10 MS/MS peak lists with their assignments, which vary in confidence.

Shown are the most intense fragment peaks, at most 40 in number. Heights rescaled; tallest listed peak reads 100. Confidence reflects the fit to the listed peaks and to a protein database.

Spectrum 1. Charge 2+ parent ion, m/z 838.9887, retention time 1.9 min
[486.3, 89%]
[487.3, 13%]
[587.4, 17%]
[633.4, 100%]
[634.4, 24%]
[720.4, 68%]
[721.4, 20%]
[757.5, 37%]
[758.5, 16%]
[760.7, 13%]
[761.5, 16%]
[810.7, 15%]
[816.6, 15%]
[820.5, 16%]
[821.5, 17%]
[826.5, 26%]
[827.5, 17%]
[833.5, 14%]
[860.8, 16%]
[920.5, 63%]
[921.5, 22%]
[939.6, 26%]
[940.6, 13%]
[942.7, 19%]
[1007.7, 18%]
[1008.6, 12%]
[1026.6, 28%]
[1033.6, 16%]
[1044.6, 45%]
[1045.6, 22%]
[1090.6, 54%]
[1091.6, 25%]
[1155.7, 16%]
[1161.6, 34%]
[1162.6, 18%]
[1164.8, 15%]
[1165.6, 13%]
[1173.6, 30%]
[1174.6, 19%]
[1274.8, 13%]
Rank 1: FGVVIAGLSISFPTLR
P(correct): 99%
Could also be: none in contention
Modified residues: none
Neutral mass: 1675.963 Da
Matched peaks:
- y4, 486.3
- y4 isotope, 487.3
- b6, 587.4
- y5, 633.4
- y5 isotope, 634.4
- y6, 720.4
- y6 isotope, 721.4
- b8, 757.5
- b8 isotope, 758.5
- b9-H2O, 826.5
- b9-H2O isotope, 827.5
- y7, 833.5
- y8, 920.5
- y8 isotope, 921.5
- b10-H2O, 939.6
- b10-H2O isotope, 940.6
- b11-H2O, 1026.6
- y9, 1033.6
- b11, 1044.6
- b11 isotope, 1045.6
- y10, 1090.6
- y10 isotope, 1091.6
- y11, 1161.6
- y11 isotope, 1162.6
- b12-H2O, 1173.6
- b12-H2O isotope, 1174.6
- y12, 1274.8

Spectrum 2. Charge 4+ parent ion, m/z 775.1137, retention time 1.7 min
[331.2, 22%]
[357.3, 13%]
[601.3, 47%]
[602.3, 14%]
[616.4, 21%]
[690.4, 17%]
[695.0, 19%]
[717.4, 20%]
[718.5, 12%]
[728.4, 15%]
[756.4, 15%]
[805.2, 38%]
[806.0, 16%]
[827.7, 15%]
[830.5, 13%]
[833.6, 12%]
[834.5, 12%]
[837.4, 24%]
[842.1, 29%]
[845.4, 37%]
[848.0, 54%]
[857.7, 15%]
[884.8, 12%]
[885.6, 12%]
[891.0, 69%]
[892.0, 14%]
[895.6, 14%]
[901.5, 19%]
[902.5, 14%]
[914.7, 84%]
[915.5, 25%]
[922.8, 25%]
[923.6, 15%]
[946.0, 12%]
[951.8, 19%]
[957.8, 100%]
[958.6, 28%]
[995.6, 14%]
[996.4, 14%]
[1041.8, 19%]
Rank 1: LNEAEQVMDMFGDHFGLNIVHVPAEER
P(correct): 90%
Could also be: none in contention
Modified residues: none
Neutral mass: 3096.426 Da
Matched peaks:
- b3, 357.3
- y5, 601.3
- y5 isotope, 602.3
- y18+++, 690.4
- a7, 756.4
- y21+++, 805.2
- y7, 837.4
- y22+++, 848.0
- y23+++, 891.0
- y16++, 895.6
- y24+++, 914.7
- y25+++, 957.8
- y26+++, 995.6

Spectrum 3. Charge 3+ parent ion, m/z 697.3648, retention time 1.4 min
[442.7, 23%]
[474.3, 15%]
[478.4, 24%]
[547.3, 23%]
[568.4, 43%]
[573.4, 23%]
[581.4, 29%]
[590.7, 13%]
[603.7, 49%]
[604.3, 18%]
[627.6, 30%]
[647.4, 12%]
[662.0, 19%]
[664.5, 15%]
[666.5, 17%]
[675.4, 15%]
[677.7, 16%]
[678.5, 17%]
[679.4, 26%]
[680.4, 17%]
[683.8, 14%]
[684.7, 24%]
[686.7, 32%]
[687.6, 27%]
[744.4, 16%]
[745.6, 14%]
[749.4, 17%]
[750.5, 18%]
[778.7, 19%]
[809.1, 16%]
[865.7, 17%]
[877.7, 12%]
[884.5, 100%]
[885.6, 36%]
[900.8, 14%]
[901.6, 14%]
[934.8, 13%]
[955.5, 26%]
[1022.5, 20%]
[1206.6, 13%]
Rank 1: TELNAYAMQIAPTLVIADR
P(correct): 90%
Could also be: none in contention
Modified residues: none
Neutral mass: 2089.073 Da
Matched peaks:
- y4, 474.3
- y9++, 478.4
- b10++, 568.4
- y5, 573.4
- b11++, 603.7
- y12++, 664.5
- y6, 686.7
- b14-H2O++, 750.5
- b15++, 809.1
- b16++, 865.7
- y8, 884.5
- y8 isotope, 885.6
- y9, 955.5
- b9, 1022.5
- b11, 1206.6

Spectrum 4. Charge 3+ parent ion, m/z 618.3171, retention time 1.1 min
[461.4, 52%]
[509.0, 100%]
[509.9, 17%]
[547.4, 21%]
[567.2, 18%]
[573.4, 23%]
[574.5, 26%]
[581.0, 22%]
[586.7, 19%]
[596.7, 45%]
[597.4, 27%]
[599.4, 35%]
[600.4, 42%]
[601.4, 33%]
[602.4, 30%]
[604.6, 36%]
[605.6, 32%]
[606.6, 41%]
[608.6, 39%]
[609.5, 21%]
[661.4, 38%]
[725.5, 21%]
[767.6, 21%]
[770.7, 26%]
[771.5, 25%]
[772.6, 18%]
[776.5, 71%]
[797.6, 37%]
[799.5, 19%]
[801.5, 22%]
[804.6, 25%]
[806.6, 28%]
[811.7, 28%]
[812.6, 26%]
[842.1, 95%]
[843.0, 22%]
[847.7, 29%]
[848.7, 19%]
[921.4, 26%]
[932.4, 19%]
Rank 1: GVVETPAFMPVGTYGTVK
P(correct): 90%
Could also be: none in contention
Modified residues: none
Neutral mass: 1851.929 Da
Matched peaks:
- y9++, 461.4
- y5, 567.2
- y11++, 600.4
- y7 or b14++, 725.5
- y15++, 799.5
- b8, 801.5
- b16++, 804.6
- y9, 921.4
- b9, 932.4

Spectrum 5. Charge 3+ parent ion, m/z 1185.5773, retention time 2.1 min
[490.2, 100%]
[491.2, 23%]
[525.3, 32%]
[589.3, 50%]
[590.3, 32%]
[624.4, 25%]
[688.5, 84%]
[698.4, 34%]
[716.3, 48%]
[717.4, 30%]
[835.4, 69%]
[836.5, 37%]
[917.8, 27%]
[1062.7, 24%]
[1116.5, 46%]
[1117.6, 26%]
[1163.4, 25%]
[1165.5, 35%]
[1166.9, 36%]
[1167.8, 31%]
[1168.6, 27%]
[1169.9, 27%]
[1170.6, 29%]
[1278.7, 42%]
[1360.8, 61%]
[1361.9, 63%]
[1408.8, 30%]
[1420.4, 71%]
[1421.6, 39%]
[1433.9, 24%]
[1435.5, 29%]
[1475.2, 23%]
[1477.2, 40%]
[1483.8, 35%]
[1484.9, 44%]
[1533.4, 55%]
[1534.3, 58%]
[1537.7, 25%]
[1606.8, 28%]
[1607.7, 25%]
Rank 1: EDGTTVIPFFTSLEALQQAVEDEQAFVVM[+15.9949]PAR
P(correct): 90%
Could also be: none in contention
Modified residues: oxidation on M29
Neutral mass: 3553.710 Da
Matched peaks:
- y4, 490.2
- y4 isotope, 491.2
- y5, 589.3
- y6, 688.5
- b7-H2O, 698.4
- b7, 716.3
- y7, 835.4
- y7 isotope, 836.5
- y16++, 917.8
- y11, 1278.7
- b25++, 1360.8
- b13, 1408.8
- y25++, 1420.4
- b27-H2O++ or b27-NH3++, 1475.2
- y26++, 1477.2
- b27++, 1483.8
- b28++, 1533.4
- b14, 1537.7
- b29++, 1606.8

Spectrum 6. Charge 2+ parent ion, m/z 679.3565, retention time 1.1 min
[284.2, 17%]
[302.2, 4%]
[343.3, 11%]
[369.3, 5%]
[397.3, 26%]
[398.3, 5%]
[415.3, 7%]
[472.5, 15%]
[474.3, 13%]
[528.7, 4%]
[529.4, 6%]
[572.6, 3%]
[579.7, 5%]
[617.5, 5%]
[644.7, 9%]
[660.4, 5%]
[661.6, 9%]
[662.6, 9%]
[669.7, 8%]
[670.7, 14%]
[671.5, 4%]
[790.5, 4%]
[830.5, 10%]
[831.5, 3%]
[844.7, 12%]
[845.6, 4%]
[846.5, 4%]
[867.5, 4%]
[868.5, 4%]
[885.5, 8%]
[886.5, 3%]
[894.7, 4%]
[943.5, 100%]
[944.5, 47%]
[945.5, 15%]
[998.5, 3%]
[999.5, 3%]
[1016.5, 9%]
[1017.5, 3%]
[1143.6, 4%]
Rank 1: TLSIPGGDPLMTR
P(correct): 90%
Could also be: none in contention
Modified residues: none
Neutral mass: 1356.698 Da
Matched peaks:
- b3-H2O, 284.2
- b3, 302.2
- b4-H2O, 397.3
- b4-H2O isotope, 398.3
- b4, 415.3
- y9++, 472.5
- y10++, 528.7
- y11++, 572.6
- y5, 617.5
- p-H2O++, 670.7
- y9, 943.5
- y9 isotope, 944.5
- y11, 1143.6

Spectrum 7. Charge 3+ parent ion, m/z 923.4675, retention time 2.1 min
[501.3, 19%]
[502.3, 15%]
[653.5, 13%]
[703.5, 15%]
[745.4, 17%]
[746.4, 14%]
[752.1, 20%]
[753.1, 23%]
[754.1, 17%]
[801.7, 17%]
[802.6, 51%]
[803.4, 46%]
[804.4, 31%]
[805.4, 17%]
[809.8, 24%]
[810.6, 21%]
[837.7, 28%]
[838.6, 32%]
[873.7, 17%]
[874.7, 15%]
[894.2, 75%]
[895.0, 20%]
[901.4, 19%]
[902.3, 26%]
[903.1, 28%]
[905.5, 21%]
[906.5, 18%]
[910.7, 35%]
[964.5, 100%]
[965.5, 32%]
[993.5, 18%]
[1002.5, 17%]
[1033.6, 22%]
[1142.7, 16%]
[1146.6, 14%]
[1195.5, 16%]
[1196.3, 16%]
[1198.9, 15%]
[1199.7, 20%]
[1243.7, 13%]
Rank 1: MPLEDFVGLFGMPALSVPDVPALPQQ
P(correct): 60%
Could also be: none in contention
Neutral mass: 2767.381 Da
Matched peaks:
- y6, 653.5
- b15++, 809.8
- b17-H2O++, 894.2
- b17++, 903.1
- y9, 964.5
- y9 isotope, 965.5
- b9, 1002.5
- b22++, 1142.7

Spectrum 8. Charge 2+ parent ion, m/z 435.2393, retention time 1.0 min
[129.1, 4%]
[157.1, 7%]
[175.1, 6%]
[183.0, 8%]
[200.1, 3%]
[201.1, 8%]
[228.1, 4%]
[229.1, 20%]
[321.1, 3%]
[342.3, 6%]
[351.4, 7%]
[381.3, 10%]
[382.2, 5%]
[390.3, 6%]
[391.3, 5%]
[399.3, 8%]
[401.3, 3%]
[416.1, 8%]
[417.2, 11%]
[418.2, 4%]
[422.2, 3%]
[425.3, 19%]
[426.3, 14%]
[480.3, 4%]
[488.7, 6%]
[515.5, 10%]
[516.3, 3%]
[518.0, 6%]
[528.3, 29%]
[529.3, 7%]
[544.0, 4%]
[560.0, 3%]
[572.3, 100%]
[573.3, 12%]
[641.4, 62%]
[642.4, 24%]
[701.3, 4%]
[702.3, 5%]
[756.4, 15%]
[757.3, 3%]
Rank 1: LDIFFSK
P(correct): 95%
Could also be: none in contention
Modified residues: none
Neutral mass: 868.464 Da
Matched peaks:
- y1-H2O, 129.1
- a2, 201.1
- b2, 229.1
- b3, 342.3
- y3, 381.3
- y4, 528.3
- y4 isotope, 529.3
- y5, 641.4
- y5 isotope, 642.4
- y6, 756.4
- y6 isotope, 757.3

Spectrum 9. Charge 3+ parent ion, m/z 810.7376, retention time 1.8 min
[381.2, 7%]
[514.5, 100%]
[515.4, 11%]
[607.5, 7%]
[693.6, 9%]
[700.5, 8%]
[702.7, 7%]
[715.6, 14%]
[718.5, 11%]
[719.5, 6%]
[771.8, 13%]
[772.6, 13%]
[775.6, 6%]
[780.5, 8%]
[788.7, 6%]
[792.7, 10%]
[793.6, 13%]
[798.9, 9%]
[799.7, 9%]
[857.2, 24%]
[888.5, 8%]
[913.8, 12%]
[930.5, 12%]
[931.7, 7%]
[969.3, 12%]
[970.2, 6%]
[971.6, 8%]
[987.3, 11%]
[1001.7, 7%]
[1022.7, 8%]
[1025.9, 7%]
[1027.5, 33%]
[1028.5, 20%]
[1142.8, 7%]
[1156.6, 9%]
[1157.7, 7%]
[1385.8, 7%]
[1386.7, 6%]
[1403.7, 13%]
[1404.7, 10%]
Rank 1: GETVAFLGLLDTWPPETQNWR
P(correct): 99%
Could also be: none in contention
Modified residues: none
Neutral mass: 2429.191 Da
Matched peaks:
- y8++, 514.5
- y9++, 607.5
- b13-H2O++, 693.6
- b7-H2O, 700.5
- b13++, 702.7
- y11++, 715.6
- b7, 718.5
- b7 isotope, 719.5
- y12++, 771.8
- b8, 775.6
- y14++, 857.2
- b9, 888.5
- y15++, 913.8
- y7, 930.5
- y16++, 987.3
- b10, 1001.7
- y17++, 1022.7
- y8, 1027.5
- y8 isotope, 1028.5
- b13-H2O, 1385.8
- b13-H2O isotope, 1386.7
- b13, 1403.7
- b13 isotope, 1404.7

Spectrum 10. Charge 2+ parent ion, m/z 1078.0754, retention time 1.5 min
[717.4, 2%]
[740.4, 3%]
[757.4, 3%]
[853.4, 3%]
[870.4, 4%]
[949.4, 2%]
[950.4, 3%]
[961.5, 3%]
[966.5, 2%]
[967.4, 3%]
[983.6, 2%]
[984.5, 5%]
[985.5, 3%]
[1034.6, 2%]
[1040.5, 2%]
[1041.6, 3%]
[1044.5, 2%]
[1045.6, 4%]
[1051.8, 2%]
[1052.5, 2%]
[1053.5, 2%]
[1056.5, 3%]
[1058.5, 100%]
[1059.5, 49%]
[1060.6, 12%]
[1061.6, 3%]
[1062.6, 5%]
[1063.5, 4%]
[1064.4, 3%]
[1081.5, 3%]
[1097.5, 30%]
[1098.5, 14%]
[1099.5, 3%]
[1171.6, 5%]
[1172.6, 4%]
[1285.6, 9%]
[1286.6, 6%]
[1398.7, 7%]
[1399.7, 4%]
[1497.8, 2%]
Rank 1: NSGLASQVINIPPFQVDLSR
P(correct): 90%
Could also be: none in contention
Modified residues: none
Neutral mass: 2154.136 Da
Matched peaks:
- y6, 717.4
- b8, 757.4
- b9-NH3, 853.4
- b9, 870.4
- y8, 961.5
- b10-H2O, 966.5
- b10-NH3, 967.4
- b10, 984.5
- b10 isotope, 985.5
- y9-H2O, 1040.5
- y9-NH3, 1041.6
- y9, 1058.5
- y9 isotope, 1059.5
- b11, 1097.5
- b11 isotope, 1098.5
- y10, 1171.6
- y10 isotope, 1172.6
- y11, 1285.6
- y11 isotope, 1286.6
- y12, 1398.7
- y12 isotope, 1399.7
- y13, 1497.8

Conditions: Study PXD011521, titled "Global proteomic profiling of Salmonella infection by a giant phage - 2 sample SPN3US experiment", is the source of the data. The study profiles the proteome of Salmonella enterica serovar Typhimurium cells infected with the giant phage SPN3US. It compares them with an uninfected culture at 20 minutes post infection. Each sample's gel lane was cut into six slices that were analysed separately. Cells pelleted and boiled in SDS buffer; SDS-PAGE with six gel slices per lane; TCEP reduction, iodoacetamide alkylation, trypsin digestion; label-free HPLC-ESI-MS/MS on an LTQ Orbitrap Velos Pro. Digestion: trypsin. Instrument of acquisition: LTQ Orbitrap Velos. Expect fragment mass errors of up to 0.5 m/z.